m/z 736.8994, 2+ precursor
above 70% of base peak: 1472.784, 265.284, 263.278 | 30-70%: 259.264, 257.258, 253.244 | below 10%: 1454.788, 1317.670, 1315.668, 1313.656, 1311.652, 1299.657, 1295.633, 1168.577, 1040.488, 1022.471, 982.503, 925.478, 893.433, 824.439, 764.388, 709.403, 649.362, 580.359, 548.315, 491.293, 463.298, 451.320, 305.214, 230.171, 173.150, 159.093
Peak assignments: 451.32 y1 | 580.36 y2 | 709.40 y3 | 824.44 y4 | 925.48 y5 | 982.50 y6 | 491.29 b1 | 548.32 b2 | 649.36 b3 | 764.39 b4 | 893.43 b5 | 1022.47 b6 | 463.30 a1 | 1472.78 p | 159.09 Imm-W | 305.21 cleaved tag
Interpretation: [+304.2071]-WGTDEEK[+304.2071] [0.90]
Modified residues: a TMTpro tag on the N-terminus and a TMTpro tag on K7
Precursor mass error: +2.6 ppm
Intensity explained: 28%
Bond coverage: 6 of 6
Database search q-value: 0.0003
Precursor neutral mass: 1471.784 Da
Residues the ladder does not order: none

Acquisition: Sample organism: Cricetulus griseus. Sample details: run type: fraction series; strain: CHO-K1 GS; material: cells; extract: tryptic peptides, high pH reversed-phase fraction; fraction: fraction 2. Protein cleavage by trypsin. Acquisition was done on timsTOF Pro.